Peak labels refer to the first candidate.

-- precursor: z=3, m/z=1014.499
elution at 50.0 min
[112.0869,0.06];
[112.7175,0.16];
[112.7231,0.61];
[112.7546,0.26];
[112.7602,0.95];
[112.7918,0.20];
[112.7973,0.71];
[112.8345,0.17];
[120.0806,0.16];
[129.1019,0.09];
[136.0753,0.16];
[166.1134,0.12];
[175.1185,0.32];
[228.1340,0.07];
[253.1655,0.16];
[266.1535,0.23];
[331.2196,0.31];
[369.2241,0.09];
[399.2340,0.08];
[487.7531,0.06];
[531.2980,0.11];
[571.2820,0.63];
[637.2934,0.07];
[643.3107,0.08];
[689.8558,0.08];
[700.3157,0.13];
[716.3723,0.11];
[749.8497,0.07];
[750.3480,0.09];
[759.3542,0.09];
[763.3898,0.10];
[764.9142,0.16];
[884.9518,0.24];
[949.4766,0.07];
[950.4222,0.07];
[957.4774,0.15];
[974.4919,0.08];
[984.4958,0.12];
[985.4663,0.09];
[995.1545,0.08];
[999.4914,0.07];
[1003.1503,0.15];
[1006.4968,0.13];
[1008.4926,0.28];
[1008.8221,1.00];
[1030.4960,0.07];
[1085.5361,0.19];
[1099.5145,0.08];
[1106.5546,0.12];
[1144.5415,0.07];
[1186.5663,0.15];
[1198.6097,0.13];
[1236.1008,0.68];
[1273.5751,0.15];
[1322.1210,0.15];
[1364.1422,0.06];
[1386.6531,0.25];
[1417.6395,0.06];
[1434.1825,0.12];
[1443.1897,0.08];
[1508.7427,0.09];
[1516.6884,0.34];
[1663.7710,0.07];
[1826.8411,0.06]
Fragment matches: 175.1185: y1 +R, 331.2196: y2 +R, 166.1134: y2^2+, 531.2980: y4 +AE, 266.1535: y4^2+, 974.4919: y8, 487.7531: y8^2+, 689.8558: y11^2+ +YIQ, 763.3898: y12^2+ +F, 884.9518: y15^2+ +GSV, 949.4766: y16^2+ +E, 1006.4968: y17^2+ +N, 1106.5546: y19^2+ +SL, 1186.5663: y20^2+ +C(cam), 1236.1008: y21^2+ +V, 1322.1210: y23^2+ +GD, 1386.6531: y24^2+ +E, 399.2340: b3 +LRE, 571.2820: b5 +GD, 1030.4960: b9, 1144.5415: b10 +N, 1273.5751: b11 +E, 637.2934: b11^2+, 1417.6395: b13 +GS, 1663.7710: b15 +VF, 1826.8411: b16 +Y, 1434.1825: b25^2+, 643.3107: y5-NH3, 957.4774: y8-NH3, 1085.5361: y9-NH3, 1198.6097: y10-NH3, 1508.7427: y12-NH3, 253.1655: b2-NH3, 700.3157: b13-H2O^2+, 749.8497: b14-H2O^2+, 750.3480: b14-NH3^2+, 1008.4926: prec-H2O^3+, 1008.8221: prec-NH3^3+, 228.1340: internal LN, 112.0869: R-NH3 immonium, 120.0806: F immonium, 136.0753: Y immonium
Proposed sequence: LREGDVC(cam)SLNEGSVFYIQSNLEAERR
Confidence in the match: 99%
Other possibilities: none
Elemental formula: C128H205N39O45S | Matched intensity: 61% | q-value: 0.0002 | Protein's organism: Glycine max | Measured neutral mass: 3040.475 Da

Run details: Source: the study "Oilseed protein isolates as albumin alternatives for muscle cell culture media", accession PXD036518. Sample conditions: organism: Glycine max; material: soybean protein isolate; extract: alkaline extraction, acid precipitation, soluble at pH 7.2, ultrafiltration 3 kDa. The protein sample was treated with trypsin for digestion. Mass spectrometer: Orbitrap Exploris 480. Fragmentation method: HCD.